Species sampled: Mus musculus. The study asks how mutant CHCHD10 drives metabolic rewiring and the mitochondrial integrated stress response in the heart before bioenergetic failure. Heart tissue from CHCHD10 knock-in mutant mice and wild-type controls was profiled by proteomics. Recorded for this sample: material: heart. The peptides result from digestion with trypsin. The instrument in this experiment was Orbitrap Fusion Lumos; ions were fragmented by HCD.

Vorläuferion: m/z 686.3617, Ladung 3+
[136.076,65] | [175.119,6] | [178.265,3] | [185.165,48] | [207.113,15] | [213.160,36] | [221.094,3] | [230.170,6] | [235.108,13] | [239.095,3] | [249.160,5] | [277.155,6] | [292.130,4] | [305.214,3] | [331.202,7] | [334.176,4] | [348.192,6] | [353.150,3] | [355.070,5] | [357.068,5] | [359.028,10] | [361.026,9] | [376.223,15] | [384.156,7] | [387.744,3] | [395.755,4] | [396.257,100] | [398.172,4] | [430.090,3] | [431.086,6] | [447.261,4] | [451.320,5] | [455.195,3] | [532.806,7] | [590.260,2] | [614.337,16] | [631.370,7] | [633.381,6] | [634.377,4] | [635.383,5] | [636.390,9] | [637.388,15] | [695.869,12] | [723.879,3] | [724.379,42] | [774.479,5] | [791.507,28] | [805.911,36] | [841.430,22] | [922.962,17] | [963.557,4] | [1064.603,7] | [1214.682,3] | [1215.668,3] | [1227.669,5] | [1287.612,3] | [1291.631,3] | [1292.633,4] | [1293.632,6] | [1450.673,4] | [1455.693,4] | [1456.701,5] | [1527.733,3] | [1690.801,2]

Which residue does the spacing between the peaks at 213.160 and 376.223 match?
The residue mass of tyrosine (Y) is 163.063, which matches the gap of 163.063.

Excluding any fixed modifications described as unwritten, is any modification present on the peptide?
Yes, the following: a TMTpro tag on K14.

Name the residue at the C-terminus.
R (arginine).

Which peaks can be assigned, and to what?
175.119 -> y1, 791.507 -> y4, 396.257 -> y4++, 963.557 -> y6, 1064.603 -> y7, 532.806 -> y7++, 1227.669 -> y8, 614.337 -> y8++, 695.869 -> y9++, 724.379 -> y10++, 805.911 -> y11++, 841.430 -> y12++, 922.962 -> y13++, 213.160 -> b2, 376.223 -> b3, 447.261 -> b4, 774.479 -> y4-NH3, 387.744 -> y4-NH3++, 185.165 -> a2, 207.113 -> int(YA-CO), 221.094 -> int(YG), 235.108 -> int(YA), 249.160 -> int(LY-CO), 277.155 -> int(LY), 292.130 -> int(AYG), 348.192 -> int(LYA), 384.156 -> int(YGY), 398.172 -> int(YAY), 455.195 -> int(YAYG), 136.076 -> imm Y, 305.214 -> tag ion

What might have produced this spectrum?
VLYAYGYYTGDPSK[+304.2071]R (near certain, 99%)

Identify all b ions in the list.
b2, b3 and b4.